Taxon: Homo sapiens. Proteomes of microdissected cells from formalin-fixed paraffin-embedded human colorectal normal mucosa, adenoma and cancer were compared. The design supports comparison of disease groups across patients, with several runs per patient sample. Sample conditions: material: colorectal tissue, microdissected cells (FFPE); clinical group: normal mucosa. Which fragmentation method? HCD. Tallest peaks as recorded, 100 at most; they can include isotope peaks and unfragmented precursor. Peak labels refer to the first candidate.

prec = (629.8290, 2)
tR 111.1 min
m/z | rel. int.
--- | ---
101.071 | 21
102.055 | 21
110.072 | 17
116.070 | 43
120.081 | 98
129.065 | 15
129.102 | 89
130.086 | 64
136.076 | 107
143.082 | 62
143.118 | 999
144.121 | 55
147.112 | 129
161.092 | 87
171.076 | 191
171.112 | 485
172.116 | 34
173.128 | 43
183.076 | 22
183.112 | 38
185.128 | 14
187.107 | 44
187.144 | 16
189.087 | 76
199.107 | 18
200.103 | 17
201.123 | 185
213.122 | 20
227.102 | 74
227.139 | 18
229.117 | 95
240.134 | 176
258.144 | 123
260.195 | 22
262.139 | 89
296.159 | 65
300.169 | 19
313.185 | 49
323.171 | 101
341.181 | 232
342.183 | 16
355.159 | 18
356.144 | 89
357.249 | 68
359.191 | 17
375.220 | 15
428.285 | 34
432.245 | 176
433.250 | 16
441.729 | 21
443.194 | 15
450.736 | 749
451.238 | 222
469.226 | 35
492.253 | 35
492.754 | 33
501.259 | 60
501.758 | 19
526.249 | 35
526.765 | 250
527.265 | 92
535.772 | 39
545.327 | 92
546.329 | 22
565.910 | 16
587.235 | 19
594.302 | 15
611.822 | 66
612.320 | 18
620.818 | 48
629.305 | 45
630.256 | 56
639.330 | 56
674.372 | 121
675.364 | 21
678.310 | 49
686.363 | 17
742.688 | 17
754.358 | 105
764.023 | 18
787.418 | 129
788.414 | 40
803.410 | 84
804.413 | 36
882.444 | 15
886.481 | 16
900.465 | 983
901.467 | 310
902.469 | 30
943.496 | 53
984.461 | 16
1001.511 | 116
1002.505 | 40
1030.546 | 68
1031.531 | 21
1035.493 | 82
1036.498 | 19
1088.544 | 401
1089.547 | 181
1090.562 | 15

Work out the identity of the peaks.
147.112: y1+ +K
262.139: y2+ +D
375.220: y3+ +L
432.245: y4+ +G
545.327: y5+ +L
674.372: y6+ +E
803.410: y7+ +E
900.465: y8+ +P
450.736: y8++
1001.511: y9+ +T
501.259: y9++
1088.544: y10+ +S
171.112: b2+ +GI
258.144: b3+ +S
359.191: b4+ +T
129.102: y1-H2O+
130.086: y1-NH3+
441.729: y8-H2O++
492.253: y9-H2O++
535.772: y10-H2O++
240.134: b3-H2O+
341.181: b4-H2O+
143.118: a2+
620.818: precursor-H2O++
161.092: internal ST-CO
171.076: internal ST-H2O
173.128: internal IS-CO
183.112: internal IS-H2O
189.087: internal ST
199.107: internal TP
201.123: internal IS
227.102: internal PE
229.117: internal LD
356.144: internal PEE
469.226: internal PEEL
526.249: internal PEELG
639.330: internal PEELGL
102.055: imm E
144.121: a2+ 13C
172.116: b2+ 13C
342.183: b4-H2O+ 13C
433.250: y4+ 13C
451.238: y8++ 13C
492.754: y9-H2O++ 13C
501.758: y9++ 13C
546.329: y5+ 13C
804.413: y7+ 13C
901.467: y8+ 13C
902.469: y8+ 13C2
1089.547: y10+ 13C

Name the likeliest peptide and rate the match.
- GISTPEELGLDK, 0.99

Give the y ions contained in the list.
y1, y2, y3, y4, y5, y6, y7, y8, y9 and y10.